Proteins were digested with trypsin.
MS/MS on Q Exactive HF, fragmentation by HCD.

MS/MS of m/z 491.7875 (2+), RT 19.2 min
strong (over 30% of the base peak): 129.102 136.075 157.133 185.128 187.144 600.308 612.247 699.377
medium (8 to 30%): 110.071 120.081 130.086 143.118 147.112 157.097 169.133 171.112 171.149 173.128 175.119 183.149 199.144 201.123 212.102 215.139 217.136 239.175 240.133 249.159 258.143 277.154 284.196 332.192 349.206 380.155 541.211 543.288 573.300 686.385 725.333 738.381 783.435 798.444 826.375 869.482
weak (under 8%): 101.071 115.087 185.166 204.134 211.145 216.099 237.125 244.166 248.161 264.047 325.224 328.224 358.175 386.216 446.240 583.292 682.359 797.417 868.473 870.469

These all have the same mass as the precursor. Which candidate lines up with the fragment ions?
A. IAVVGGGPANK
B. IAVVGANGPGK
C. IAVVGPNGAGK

Choice C (IAVVGPNGAGK).

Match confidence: 0.99
Assigned peaks:
y1 +K 147.112
y2 +G 204.134
y4 +GA 332.192
y5 +N 446.240
y6 +P 543.288
y7 +G 600.308
y8 +V 699.377
y9 +V 798.444
y10 +A 869.482
b2 +IA 185.128
b3 +V 284.196
y1-H2O 129.102
y1-NH3 130.086
y3-NH3 258.143
a2 157.133